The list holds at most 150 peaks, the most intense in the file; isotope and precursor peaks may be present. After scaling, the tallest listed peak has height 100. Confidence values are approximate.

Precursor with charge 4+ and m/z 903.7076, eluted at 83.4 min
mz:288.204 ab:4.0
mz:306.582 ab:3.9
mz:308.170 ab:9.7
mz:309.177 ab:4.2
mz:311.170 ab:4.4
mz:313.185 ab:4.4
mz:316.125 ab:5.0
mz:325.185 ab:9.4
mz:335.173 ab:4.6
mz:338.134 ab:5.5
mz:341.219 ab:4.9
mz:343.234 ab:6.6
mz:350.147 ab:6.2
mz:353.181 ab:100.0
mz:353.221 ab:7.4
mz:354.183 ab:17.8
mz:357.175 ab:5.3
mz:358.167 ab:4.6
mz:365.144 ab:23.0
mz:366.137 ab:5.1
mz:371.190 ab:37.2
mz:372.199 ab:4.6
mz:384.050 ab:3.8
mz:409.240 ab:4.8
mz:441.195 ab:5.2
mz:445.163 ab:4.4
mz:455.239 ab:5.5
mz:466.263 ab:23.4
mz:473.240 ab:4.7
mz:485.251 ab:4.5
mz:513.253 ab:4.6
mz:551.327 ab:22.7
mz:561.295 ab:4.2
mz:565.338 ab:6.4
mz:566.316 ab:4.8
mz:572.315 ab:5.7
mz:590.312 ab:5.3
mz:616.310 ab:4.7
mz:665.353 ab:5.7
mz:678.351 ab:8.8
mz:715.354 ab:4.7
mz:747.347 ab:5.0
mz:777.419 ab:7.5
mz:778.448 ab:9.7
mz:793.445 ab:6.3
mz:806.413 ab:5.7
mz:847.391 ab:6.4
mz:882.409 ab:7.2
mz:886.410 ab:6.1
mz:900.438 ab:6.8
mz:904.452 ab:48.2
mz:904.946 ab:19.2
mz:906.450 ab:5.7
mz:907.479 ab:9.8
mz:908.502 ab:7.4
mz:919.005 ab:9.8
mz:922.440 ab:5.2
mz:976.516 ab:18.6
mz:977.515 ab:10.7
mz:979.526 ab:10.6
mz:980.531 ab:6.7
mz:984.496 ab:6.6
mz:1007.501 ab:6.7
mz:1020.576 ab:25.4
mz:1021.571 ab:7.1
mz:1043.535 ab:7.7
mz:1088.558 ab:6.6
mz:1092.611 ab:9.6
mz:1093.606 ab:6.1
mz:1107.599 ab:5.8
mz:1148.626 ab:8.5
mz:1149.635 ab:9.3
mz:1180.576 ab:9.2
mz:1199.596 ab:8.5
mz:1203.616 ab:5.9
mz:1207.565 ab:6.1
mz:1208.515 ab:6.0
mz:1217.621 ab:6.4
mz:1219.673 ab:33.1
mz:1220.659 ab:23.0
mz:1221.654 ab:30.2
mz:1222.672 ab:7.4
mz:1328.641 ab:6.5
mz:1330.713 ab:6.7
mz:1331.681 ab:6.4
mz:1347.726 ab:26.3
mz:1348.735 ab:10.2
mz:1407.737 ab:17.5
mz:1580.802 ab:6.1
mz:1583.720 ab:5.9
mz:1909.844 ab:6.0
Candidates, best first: {"ELQLVEVFHAYEEDSYAQIQAQLEQVHAVPK": "high, 90%"}
Modified residues: none; Elemental formula: C163H247N41O52; Calculated monoisotopic mass: 3610.7944 Da; Precursor error: +1.9 ppm; Bond coverage: 11 of 30; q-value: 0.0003; From protein: Farnesyl diphosphate synthase (PTTT1_LOCUS30652, A0A8J9T6G4); Residues: 275-305; Protein's organism: Phaeodactylum tricornutum; Precursor neutral mass: 3610.801 Da
Ions assigned: 343.234 (y3), 551.327 (y5), 778.448 (y7), 907.479 (y8), 1020.576 (y9), 1148.626 (y10), 1219.673 (y11), 1347.726 (y12), 1043.535 (y27³⁺), 371.190 (b3), 665.353 (b11²⁺), 1330.713 (y12-NH3), 353.181 (b3-H2O), 466.263 (b4-H2O), 565.338 (b5-H2O), 566.316 (b5-NH3), 793.445 (b7-H2O), 886.410 (b15-H2O²⁺), 308.170 (VHA internal), 313.185 (AQI internal), 341.219 (QLV internal), 357.175 (EQV internal), 455.239 (VFHA internal), 309.177 (VHA internal+i), 354.183 (b3-H2O+i), 1021.571 (y9+i), 1149.635 (y10+i), 1348.735 (y12+i)

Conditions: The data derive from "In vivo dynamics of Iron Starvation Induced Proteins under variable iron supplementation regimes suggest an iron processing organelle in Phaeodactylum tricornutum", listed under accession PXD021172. The biological source of the sample is Phaeodactylum tricornutum. Sample details: material: cells. Proteins were subjected to digestion with trypsin. Acquisition instrument: Q Exactive Plus.